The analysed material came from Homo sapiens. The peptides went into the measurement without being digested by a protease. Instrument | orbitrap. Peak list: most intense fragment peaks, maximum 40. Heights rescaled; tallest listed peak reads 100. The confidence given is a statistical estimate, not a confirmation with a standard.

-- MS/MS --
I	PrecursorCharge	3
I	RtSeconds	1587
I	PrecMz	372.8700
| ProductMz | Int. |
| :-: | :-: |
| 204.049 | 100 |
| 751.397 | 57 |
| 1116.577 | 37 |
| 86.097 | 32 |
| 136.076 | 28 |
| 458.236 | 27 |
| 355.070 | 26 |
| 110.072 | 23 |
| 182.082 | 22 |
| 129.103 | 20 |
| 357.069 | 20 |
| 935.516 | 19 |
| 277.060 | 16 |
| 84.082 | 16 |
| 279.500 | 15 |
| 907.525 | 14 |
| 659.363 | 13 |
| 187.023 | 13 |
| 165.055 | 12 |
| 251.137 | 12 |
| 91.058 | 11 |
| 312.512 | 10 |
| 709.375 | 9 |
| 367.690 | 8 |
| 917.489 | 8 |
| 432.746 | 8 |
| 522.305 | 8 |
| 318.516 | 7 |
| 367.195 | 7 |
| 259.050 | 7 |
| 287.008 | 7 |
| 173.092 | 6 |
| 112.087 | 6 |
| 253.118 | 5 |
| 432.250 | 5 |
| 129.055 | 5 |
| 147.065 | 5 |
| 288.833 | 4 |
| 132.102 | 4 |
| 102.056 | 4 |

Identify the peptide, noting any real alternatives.
RVSDHRIAY 0.99

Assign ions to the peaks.
- 86.097: immonium L/I
- 110.072: immonium H
- 112.087: immonium R-NH3
- 136.076: immonium Y
- 182.082: y1
- 253.118: y2
- 367.195: prec-NH3+++
- 367.690: b6-NH3++
- 432.746: b7++
- 458.236: b4
- 522.305: y4
- 659.363: y5
- 751.397: b6
- 907.525: a8
- 935.516: b8

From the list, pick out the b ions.
b4, b6, b7 and b8.

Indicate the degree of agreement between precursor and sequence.
Since the calculated m/z is 372.8685, the error works out to +4.1 ppm.

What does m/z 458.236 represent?
m/z 458.236 corresponds to b4, i.e. the first 4 residues (RVSD), charge 1+.

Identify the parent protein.
Peptide chain release factor 1, mitochondrial (MTRF1, O75570), residues 394 to 402.